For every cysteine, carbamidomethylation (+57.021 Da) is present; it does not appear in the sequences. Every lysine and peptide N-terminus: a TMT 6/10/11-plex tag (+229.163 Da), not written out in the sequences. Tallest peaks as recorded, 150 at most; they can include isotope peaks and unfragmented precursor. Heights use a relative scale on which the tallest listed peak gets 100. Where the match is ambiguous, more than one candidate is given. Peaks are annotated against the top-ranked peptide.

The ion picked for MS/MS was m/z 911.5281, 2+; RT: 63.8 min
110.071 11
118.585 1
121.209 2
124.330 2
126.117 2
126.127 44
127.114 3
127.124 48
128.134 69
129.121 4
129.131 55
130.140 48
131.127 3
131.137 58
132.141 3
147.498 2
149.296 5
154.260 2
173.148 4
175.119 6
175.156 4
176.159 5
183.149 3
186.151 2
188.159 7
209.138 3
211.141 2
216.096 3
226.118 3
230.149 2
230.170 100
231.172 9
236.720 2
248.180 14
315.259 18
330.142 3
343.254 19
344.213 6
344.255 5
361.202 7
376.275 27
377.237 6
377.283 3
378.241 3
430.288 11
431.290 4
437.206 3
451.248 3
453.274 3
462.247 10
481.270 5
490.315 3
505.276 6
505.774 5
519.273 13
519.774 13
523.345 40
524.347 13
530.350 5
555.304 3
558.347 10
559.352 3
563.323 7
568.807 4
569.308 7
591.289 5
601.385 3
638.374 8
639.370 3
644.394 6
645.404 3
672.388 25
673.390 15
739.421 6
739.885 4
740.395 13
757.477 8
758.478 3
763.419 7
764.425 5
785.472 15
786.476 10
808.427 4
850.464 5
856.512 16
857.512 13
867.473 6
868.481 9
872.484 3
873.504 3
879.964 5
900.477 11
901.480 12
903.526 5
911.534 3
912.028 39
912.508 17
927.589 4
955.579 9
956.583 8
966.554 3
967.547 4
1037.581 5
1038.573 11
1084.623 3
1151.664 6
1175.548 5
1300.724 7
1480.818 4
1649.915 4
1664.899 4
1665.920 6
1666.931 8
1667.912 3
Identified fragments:
mz,ion
376.275,y1 +K
523.345,y2 +F
638.374,y3 +D
739.421,y4 +T
867.473,y5 +Q
966.554,y6 +V
1037.581,y7 +A
740.395,y11^2+
343.254,b1 +L
430.288,b2 +S
558.347,b3 +Q
672.388,b4 +N
785.472,b5 +I
856.512,b6 +A
955.579,b7 +V
850.464,y5-NH3
315.259,a1
530.350,a3
644.394,a4
757.477,a5
927.589,a7
911.534,precursor^2+
330.142,int SQN
230.170,whole tag
126.117,reporter
126.127,reporter
127.124,reporter
128.134,reporter
129.131,reporter
130.140,reporter
131.137,reporter
132.141,reporter iso1
231.172,whole tag iso1
344.255,b1 iso1
431.290,b2 iso1
524.347,y2 iso1
559.352,b3 iso1
673.390,b4 iso1
758.478,a5 iso1
786.476,b5 iso1
857.512,b6 iso1
956.583,b7 iso1
Peptide: LSQNIAVQTDFK - 99%
Modifications: only the fixed ones
Formula: C76[13C]8H138N18[15N]2O24
Error: +0.8 ppm
Matched intensity: 65%
Cleavages seen: 11 of 11
Order not shown by the fragments: none

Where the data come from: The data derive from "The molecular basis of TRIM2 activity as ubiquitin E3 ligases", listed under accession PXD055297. Organisms in this study: Homo sapiens and Mus musculus. Cleavage enzyme: trypsin. Fragmentation method: HCD.